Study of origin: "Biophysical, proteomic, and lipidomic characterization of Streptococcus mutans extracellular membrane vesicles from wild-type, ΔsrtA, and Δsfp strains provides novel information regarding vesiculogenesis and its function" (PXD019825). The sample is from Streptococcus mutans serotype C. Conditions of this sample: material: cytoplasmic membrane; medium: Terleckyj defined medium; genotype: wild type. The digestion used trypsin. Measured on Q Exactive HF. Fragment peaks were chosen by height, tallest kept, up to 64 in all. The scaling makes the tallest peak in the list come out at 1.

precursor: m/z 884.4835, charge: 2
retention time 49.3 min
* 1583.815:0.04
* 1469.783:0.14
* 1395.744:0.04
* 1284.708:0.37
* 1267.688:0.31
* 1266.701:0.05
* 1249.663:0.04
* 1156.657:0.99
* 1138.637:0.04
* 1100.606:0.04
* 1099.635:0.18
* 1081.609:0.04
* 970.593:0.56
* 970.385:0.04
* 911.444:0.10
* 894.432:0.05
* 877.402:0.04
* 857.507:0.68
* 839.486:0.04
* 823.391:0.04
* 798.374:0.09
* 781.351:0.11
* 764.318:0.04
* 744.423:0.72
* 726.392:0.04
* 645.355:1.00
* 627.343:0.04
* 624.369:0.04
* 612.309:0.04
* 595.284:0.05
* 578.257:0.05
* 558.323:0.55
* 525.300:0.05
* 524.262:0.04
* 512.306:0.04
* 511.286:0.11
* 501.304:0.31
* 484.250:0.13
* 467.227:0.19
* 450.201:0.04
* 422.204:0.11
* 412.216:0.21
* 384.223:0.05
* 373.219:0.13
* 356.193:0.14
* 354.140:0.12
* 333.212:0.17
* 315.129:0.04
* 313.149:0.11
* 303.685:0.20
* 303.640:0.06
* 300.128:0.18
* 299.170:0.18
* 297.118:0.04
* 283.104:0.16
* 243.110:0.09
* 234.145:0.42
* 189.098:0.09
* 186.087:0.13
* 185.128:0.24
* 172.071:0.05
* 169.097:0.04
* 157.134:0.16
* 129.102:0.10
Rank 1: LANGQQGEIIVSGPAVSK - secure
Monoisotopic mass: 1766.9527 Da
Precursor mass error: -0.1 ppm
Intensity explained: 80%
Backbone bonds with an ion: 14 of 17
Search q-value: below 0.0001
Source protein: D-alanine--D-alanyl carrier protein ligase (dltA, Q53526)
Location: 346-363
Species: Streptococcus mutans
Precursor neutral mass: 1766.952 Da
Labelled peaks: 129.102 [y1-H2O], 157.134 [a2], 169.097 [int. PA], 172.071 [int. NG], 185.128 [b2], 186.087 [int. AN], 234.145 [y2], 243.110 [int. ANG], 297.118 [int. QGE-H2O], 299.170 [b3], 300.128 [int. NGQ], 313.149 [int. SGPA], 315.129 [int. QGE], 333.212 [y3], 356.193 [b4], 467.227 [b5-NH3], 484.250 [b5], 501.304 [y5], 558.323 [y6], 595.284 [b6-NH3], 612.309 [b6], 627.343 [y7-H2O], 645.355 [y7], 726.392 [y15-H2O++], 744.423 [y8], 781.351 [b8-NH3], 798.374 [b8], 839.486 [y9-H2O], 857.507 [y9], 894.432 [b9-NH3], 970.593 [y10], 1081.609 [y11-H2O], 1099.635 [y11], 1138.637 [y12-H2O], 1156.657 [y12], 1249.663 [b13-H2O], 1266.701 [y13-H2O], 1284.708 [y13], 1395.744 [y14-NH3], 1469.783 [y15]